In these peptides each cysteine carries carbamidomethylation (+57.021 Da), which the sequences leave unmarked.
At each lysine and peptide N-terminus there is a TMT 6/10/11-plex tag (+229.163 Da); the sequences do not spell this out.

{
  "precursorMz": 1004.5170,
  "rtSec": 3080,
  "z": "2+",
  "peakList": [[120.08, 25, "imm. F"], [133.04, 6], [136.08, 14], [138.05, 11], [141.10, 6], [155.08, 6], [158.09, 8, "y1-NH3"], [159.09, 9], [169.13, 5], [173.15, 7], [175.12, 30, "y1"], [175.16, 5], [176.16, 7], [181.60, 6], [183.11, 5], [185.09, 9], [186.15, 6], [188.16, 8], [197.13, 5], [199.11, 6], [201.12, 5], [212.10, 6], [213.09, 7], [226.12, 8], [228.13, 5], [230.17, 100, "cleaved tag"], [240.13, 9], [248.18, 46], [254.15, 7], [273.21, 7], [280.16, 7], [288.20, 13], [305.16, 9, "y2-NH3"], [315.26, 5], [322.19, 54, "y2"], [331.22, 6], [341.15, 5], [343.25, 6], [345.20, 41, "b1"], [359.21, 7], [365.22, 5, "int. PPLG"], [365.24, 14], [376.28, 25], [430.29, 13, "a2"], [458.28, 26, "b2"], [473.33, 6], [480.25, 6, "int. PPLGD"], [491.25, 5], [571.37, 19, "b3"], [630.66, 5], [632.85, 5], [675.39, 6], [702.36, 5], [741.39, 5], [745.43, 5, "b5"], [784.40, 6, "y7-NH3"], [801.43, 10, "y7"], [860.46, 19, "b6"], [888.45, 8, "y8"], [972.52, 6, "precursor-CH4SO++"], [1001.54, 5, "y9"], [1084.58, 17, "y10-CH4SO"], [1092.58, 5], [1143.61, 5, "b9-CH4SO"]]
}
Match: DLLSSDM[Oxidation]ISPPLGDFR, firm
Mods: oxidation on M7
Elemental formula: C85[13C]4H143N20[15N]O29S
Theoretical neutral mass: 2007.0186 Da
Precursor mass error: +0.4 ppm
Share of listed intensity explained: 54%
Bond coverage: 10 of 15
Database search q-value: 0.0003
Protein: Cdc42 effector protein 2 (Cdc42ep2, Q5PQP4)
Taxon: Rattus norvegicus
Order taken from the database: P10-D14

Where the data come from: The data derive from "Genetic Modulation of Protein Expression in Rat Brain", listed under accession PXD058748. organism=Rattus norvegicus. The sample: material: whole brain. Protease used: trypsin. Instrument: Orbitrap Fusion (fragmentation by HCD).